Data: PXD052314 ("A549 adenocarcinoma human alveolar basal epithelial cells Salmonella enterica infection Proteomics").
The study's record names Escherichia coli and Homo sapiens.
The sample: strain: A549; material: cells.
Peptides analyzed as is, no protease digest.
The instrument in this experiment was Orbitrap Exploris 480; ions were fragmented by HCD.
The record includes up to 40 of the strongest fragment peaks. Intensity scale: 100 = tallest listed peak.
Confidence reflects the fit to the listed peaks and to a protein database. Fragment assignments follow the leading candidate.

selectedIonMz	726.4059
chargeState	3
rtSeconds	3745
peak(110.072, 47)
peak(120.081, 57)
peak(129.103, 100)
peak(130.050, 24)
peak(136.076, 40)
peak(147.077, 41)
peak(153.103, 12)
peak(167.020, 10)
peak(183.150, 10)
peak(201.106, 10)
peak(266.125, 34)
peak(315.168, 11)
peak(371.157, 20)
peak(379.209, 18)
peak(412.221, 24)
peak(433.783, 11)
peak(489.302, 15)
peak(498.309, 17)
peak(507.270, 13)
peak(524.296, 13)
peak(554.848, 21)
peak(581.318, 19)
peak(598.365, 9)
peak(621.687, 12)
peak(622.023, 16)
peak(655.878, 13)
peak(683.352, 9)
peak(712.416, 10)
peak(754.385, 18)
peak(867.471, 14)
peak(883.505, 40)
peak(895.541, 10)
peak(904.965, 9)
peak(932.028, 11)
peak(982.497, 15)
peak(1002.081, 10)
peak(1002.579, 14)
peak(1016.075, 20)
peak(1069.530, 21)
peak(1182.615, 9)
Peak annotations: 130.050 (y1-NH3), 147.077 (y1), 315.168 (y3), 412.221 (y4), 433.783 (b7^2), 489.302 (b8-H2O^2), 498.309 (b8^2), 554.848 (b9^2), 598.365 (b10^2), 655.878 (b11^2), 683.352 (y6), 712.416 (b12^2), 754.385 (y7), 867.471 (y8), 883.505 (b15^2), 932.028 (b16^2), 982.497 (y9), 1016.075 (b18^2), 1069.530 (y10), 1182.615 (y11)
Ranked matches:
1. (ac)-ALKRINKELSDLARDPPAQ, almost certain
Modifications: acetylation on the N-terminus
Precursor error: -0.2 ppm
Backbone bonds with an ion: 10 of 18
From protein: Ubiquitin-conjugating enzyme E2 D3 (UBE2D3, P61077)
Location: 2-20
Organism: Homo sapiens
Precursor neutral mass: 2176.196 Da